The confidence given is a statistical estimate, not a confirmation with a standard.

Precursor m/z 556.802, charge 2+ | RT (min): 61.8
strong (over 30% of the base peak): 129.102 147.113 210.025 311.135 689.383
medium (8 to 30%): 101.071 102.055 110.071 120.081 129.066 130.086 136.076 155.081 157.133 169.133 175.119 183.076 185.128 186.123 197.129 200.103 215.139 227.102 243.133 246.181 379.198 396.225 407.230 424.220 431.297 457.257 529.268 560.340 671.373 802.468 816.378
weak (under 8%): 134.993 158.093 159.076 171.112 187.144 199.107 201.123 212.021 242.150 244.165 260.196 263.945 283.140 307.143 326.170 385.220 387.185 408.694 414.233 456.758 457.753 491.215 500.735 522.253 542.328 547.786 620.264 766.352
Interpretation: [-17.0265]-QAQLEEGKVK
Probability: 0.99
Modifications: cyclisation to pyroglutamate on the N-terminus; Theoretical neutral mass: 1111.5873 Da; Intensity explained: 59%; Protein match: Pre-mRNA-splicing factor ISY1 homolog (ISY1, Q9ULR0); Residues: 17-26; Organism: Homo sapiens; Precursor neutral mass: 1111.589 Da; Order not shown by the fragments: Q1-A2, G7-K8
Labelled peaks: imm. Q (101.071) | imm. E (102.055) | y1-H2O+ (129.102) | y1-NH3+ (130.086) | y1+ (147.113) | a2+ (155.081) | b2+ (183.076) | GK internal (186.123) | AQ internal (200.103) | LE-CO internal (215.139) | QL internal (242.150) | LE internal (243.133) | y2+ (246.181) | a3+ (283.140) | b3+ (311.135) | a4+ (396.225) | EGKV internal (414.233) | b4+ (424.220) | y4+ (431.297) | y8-H2O++ (456.758) | y8-NH3++ (457.257) | y5-H2O+ (542.328) | y5+ (560.340) | y6-H2O+ (671.373) | y6+ (689.383) | y7+ (802.468)

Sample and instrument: Sample organism: Homo sapiens. Experimental condition: strain: primary erythroid progenitor (CFU-E) cells; material: whole cell lysate; clinical group: healthy donor; treatment: unstimulated, growth factor deprived; method: label-free LC-MS/MS, Q Exactive. Protease: trypsin. Spectra were acquired by HCD fragmentation.